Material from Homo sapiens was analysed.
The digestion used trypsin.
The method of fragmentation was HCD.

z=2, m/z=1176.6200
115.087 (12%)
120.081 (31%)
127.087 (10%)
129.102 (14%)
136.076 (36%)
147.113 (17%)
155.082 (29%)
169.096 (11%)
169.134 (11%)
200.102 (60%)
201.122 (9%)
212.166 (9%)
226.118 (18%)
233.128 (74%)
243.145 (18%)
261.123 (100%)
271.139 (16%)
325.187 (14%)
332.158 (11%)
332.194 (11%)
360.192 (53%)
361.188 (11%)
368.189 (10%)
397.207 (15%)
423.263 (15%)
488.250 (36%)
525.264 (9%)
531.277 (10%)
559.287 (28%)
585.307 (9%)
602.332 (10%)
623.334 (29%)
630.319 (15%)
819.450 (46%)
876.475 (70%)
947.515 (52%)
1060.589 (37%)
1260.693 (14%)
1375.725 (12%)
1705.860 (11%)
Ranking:
* AGAAPYVQAFDSLLAGPVAEYLK as its M+1 isotope, 0.90
PTMs: none
Formula: C110H167N25O32
Intensity explained: 85%
Bond coverage: 13 of 22
Source protein: Adenylyl cyclase-associated protein 1 (CAP1, Q01518)
Organism: Homo sapiens
Measured neutral mass: 2351.225 Da (M+1 peak)
Residues the ladder does not order: A1-A3, Y6-V7, Q8-F10, S12-L13, P17-V18, A19-E20, Y21-L22
Peak identities: 261.123 internal-PY, 233.128 internal-PY-CO, 876.475 y8, 200.102 b3, 360.192 internal-PYV, 947.515 y9, 819.450 y7, 1060.589 y10, 136.076 Imm-Y, 120.081 Imm-F, 623.334 y5, 155.082 internal-GP, 559.287 internal-PYVQA, 243.145 a4, 226.118 internal-AGP, 147.113 y1, 271.139 b4, 630.319 b7, 397.207 internal-PVAE, 423.263 y3, 1260.693 y12, 129.102 y1-H2O, 1375.725 y13, 332.158 internal-APY, 169.096 internal-AP, 368.189 b5, 127.087 internal-GP-CO, 201.122 internal-SL